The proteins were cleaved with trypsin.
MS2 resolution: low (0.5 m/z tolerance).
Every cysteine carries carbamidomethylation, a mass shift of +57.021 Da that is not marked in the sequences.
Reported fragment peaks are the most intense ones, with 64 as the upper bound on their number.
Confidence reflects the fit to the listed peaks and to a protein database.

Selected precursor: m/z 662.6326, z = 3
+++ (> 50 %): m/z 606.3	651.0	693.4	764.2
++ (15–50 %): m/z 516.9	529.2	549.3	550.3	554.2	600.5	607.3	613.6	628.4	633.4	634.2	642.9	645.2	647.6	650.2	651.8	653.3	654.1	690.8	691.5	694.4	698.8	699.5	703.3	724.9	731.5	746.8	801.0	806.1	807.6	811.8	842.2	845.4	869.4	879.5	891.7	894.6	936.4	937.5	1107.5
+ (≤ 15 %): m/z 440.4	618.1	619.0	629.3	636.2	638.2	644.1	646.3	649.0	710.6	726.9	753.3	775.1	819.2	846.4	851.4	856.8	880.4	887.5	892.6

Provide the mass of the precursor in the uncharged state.
Applying (m/z − 1.00728) × 3 yields 1984.876 Da.

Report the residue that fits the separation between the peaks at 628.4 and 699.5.
Observed 71.1, residue mass 71.0, matched to alanine (A).

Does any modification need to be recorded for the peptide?
Modifications to report: none.

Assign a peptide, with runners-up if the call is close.
1. SPCALVASTYGWSGNMER [99%]

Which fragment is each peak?
y4 549.3 | y5 606.3 | y6 693.4 | y7 879.5 | y7 2+ 440.4 | y8 936.4 | y9 2+ 550.3 | b6 628.4 | b7 699.5 | b9 887.5 | b11 1107.5 | b12 2+ 647.6 | b13 2+ 690.8 | b10-H2O 2+ 516.9 | y5 13C 607.3 | b6 13C 629.3 | y6 13C 694.4 | y7 13C 880.4 | y8 13C 937.5